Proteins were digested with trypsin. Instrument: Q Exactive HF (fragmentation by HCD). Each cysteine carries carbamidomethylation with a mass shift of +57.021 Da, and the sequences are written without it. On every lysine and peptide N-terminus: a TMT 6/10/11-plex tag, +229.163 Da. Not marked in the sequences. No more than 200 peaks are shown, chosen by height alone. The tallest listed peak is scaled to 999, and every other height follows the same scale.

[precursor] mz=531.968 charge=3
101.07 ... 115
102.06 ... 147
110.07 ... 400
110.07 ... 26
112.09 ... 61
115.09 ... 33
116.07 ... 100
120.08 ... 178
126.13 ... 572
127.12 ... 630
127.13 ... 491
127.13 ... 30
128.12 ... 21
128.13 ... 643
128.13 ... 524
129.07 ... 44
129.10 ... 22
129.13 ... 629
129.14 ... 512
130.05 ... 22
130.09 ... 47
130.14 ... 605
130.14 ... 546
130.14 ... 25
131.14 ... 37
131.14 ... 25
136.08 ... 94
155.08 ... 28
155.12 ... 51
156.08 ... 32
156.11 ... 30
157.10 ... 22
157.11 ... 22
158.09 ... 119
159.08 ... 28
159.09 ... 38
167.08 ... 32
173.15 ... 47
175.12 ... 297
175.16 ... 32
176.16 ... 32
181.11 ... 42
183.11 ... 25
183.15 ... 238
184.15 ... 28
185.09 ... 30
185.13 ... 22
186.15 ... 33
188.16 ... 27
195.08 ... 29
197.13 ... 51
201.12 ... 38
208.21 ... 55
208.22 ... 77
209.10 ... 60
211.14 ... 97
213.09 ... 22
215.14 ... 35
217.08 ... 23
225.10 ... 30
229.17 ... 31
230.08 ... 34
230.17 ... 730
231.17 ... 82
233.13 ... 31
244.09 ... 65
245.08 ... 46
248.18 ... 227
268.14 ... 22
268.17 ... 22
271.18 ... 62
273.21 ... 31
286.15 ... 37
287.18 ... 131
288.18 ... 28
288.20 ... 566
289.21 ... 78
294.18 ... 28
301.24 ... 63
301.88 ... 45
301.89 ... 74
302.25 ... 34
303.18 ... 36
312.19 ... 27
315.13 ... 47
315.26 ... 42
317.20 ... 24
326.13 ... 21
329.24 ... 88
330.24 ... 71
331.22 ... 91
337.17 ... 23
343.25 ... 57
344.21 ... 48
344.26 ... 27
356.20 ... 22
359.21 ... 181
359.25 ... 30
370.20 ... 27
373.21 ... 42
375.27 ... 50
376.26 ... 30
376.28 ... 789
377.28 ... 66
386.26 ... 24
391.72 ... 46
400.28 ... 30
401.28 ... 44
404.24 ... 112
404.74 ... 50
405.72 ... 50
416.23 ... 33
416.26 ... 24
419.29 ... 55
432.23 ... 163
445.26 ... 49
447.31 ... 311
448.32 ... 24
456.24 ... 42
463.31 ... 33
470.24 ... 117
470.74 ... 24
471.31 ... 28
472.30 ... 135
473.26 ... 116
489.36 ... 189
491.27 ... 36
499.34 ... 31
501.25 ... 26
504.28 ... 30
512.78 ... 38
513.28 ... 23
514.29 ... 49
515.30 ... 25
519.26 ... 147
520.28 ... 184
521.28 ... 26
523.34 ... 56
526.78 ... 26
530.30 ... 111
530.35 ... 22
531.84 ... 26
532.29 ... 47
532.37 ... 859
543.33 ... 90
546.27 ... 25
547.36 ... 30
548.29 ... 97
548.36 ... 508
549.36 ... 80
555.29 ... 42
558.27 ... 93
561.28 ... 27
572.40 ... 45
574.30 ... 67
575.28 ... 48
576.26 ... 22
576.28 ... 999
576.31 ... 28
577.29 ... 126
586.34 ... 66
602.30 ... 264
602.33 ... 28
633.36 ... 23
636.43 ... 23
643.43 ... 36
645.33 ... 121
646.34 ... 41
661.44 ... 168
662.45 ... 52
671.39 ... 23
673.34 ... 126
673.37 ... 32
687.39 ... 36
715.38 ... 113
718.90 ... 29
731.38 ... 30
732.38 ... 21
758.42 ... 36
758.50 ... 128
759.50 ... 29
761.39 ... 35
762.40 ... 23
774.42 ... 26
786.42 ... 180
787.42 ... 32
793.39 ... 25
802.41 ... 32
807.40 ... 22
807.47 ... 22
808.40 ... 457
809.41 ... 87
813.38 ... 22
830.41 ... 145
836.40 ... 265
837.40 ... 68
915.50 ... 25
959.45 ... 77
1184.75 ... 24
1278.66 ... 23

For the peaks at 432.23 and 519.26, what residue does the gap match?
The difference is 87.03, which corresponds to serine (S), residue mass 87.03.

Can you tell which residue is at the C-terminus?
K, that is, lysine.

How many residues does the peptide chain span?
Number of residues: 11.

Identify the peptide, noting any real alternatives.
- SDSGPYPLTAK	0.99

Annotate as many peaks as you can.
* 126.13 = reporter
* 127.12 = reporter
* 127.13 = reporter
* 127.13 = reporter
* 128.12 = reporter
* 128.13 = reporter
* 128.13 = reporter
* 129.13 = reporter
* 129.14 = reporter
* 130.14 = reporter
* 130.14 = reporter
* 130.14 = reporter
* 131.14 = reporter
* 131.14 = reporter
* 136.08 = imm. Y
* 230.17 = tag ion
* 231.17 = tag ion 13C
* 294.18 = internal PLT-H2O
* 312.19 = internal PLT
* 317.20 = b1+
* 359.25 = y1-NH3+
* 376.28 = y1+
* 377.28 = y1+ 13C
* 432.23 = b2+
* 447.31 = y2+
* 448.32 = y2+ 13C
* 491.27 = a3+
* 501.25 = b3-H2O+
* 519.26 = b3+
* 530.35 = y3-H2O+
* 548.29 = a4+
* 548.36 = y3+
* 549.36 = y3+ 13C
* 558.27 = b4-H2O+
* 576.28 = b4+
* 577.29 = b4+ 13C
* 643.43 = y4-H2O+
* 661.44 = y4+
* 662.45 = y4+ 13C
* 673.34 = b5+
* 758.50 = y5+
* 759.50 = y5+ 13C
* 808.40 = a6+
* 809.41 = a6+ 13C
* 836.40 = b6+
* 837.40 = b6+ 13C

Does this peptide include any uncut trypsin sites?
Missed cleavages: none.